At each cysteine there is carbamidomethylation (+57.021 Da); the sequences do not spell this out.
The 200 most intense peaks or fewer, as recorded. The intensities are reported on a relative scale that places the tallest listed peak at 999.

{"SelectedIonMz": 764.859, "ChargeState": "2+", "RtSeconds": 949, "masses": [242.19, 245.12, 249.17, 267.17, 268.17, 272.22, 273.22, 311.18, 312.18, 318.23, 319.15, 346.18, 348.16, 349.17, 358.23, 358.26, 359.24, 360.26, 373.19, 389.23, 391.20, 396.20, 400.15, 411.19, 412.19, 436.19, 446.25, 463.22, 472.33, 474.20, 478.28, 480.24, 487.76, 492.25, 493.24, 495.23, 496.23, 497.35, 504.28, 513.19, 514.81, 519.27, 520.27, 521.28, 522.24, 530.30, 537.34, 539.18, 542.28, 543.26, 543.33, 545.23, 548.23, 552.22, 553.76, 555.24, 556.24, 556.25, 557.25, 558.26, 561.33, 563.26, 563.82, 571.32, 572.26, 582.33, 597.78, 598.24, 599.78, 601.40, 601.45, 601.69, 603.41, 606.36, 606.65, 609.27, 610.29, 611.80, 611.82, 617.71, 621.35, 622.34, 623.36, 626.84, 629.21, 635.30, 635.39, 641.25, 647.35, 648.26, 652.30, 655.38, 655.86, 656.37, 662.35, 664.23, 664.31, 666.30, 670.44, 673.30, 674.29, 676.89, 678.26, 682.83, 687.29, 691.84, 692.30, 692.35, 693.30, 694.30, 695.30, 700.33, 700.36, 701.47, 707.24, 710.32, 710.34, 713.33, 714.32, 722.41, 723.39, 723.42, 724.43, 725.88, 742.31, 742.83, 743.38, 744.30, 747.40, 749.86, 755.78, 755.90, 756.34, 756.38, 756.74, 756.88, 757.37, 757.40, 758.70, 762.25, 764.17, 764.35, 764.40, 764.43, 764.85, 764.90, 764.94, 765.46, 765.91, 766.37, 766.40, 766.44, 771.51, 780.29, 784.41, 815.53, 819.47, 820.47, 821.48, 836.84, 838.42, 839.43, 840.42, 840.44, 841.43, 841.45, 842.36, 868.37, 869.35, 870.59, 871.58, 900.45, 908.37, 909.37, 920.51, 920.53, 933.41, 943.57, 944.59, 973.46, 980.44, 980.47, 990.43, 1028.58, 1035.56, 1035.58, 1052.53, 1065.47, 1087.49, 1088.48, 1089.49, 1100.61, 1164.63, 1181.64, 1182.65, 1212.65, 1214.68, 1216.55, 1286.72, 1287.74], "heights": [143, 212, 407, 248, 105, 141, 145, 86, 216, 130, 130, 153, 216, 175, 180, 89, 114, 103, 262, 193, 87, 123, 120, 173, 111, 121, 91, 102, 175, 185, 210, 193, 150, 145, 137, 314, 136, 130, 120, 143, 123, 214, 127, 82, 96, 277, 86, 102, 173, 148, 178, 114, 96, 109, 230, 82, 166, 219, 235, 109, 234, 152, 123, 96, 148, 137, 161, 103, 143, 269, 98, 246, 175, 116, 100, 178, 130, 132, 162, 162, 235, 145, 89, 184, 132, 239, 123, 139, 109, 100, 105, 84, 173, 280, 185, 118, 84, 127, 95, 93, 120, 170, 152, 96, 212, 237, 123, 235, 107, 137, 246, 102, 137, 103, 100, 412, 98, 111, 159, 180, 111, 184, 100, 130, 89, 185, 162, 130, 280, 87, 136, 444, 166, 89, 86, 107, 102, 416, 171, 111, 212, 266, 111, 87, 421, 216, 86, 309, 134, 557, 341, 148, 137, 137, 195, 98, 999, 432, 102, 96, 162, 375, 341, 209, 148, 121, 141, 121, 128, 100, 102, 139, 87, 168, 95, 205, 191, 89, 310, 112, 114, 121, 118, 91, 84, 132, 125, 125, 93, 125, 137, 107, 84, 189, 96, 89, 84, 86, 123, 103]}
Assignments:
272.22	y2 +PR
472.33	y4 +TV
635.30	y5 +Y
722.41	y6 +S
819.47	y7 +P
920.53	y8 +T
1181.64	y10 +FN
348.16	b3 +SME
495.23	b4 +F
609.27	b5 +N
710.32	b6 +T
755.90	p-H2O²⁺
496.23	b4+i
723.39	y6+i
820.47	y7+i
1182.65	y10+i
Putative IDs:
1) SMEFNTPSYTVPR (prob. 99%)
Modifications: none; Formula: C67H101N17O22S; Matched intensity: 14%; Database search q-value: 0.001; Protein: Protein HIR2 (HIR2, P32480); Residues: 438-450; Observed mass: 1527.703 Da; Termini: one end was not made by the enzyme

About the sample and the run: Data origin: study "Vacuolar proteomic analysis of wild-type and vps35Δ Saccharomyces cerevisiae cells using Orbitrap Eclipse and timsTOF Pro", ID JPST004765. Sample origin: Saccharomyces cerevisiae. Conditions of this sample: strain: BY4741; material: isolated vacuoles; genotype: vps35 deletion; time: stationary phase. The peptides result from digestion with trypsin. Fragment masses are of low resolution, good to about 0.5 m/z.